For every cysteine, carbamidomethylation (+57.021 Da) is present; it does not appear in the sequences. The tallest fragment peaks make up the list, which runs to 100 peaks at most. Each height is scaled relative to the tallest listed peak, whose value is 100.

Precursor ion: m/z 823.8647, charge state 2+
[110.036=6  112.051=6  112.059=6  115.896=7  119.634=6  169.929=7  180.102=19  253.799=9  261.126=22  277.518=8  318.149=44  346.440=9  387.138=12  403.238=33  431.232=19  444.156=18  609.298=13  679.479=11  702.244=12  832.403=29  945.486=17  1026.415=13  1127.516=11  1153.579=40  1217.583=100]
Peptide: [Gln->pyro-Glu]-QM[Oxidation]QGEEIGEEELQK
Match confidence: 90%
Lower-ranked matches: none in contention
Monoisotopic mass: 1645.7141 Da
Cleavages seen: 4 of 13
Neutral mass: 1645.715 Da
Fragment annotation: 387.14 -> b3, 444.16 -> b4, 702.24 -> b6, 832.40 -> y7, 945.49 -> y8

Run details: Digested with trypsin. The peptides were measured on LTQ Orbitrap. The software merged each recognised isotope cluster into one peak at charge 1.